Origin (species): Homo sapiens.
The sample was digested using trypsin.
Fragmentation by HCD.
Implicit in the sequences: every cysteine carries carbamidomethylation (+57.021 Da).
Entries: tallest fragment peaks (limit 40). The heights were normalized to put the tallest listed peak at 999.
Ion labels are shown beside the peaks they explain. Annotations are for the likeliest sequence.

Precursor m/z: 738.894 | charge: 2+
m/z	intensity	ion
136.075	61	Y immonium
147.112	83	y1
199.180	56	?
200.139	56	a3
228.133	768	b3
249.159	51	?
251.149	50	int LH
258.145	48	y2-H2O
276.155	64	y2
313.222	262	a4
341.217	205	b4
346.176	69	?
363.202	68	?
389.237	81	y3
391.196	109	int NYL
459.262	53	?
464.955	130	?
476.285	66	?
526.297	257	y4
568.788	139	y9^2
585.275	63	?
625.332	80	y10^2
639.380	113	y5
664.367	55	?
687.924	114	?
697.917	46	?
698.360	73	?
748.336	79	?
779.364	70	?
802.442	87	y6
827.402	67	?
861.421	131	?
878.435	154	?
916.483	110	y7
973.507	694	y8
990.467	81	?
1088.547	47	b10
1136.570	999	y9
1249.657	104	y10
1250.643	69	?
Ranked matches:
1. GGLIYGNYLHLEK (confidence 99%)
PTMs: none
Formula: C69H105N17O19
Calculated mass: 1475.7773 Da
Species: Homo sapiens
Observed mass: 1475.773 Da